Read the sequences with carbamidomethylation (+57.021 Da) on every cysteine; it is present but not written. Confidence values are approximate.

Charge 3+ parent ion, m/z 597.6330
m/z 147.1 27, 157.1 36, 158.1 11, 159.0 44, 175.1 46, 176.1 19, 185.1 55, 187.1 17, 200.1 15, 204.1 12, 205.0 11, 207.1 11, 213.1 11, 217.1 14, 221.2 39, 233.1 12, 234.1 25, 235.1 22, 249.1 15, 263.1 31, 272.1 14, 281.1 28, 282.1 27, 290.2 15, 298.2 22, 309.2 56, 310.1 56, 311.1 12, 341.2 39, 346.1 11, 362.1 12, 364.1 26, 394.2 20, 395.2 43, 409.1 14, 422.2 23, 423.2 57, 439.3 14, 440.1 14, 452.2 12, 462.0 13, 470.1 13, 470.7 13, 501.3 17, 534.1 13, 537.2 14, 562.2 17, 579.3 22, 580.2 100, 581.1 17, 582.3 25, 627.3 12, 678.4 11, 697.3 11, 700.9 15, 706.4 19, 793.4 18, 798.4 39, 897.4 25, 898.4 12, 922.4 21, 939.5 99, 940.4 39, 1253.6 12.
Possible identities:
1. TGMTFDAQPGRKPGISQ (almost certain, 99%)
Precursor error: -0.5 ppm
Explained intensity: 23%
Bonds covered: 9 of 16
Order taken from the database: T1-G2, D6-Q8, G10-K12, P13-I15
Fragment annotation: 147.1: y1, 159.0: b2, 217.1: y2-NH3, 234.1: y2, 272.1: b3-H2O, 290.2: b3, 422.2: y8 2+, 470.1: y9 2+, 501.3: y5, 627.3: y12 2+, 700.9: y13 2+, 939.5: y9, 940.4: y9 13C, 1253.6: y12

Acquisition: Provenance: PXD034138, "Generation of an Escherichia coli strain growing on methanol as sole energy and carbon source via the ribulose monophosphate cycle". The sample derives from Escherichia coli. The proteins were cleaved with trypsin. What were the spectra measured on? Orbitrap Fusion Lumos. Fragments were measured at unit resolution, so match them within 0.5 m/z.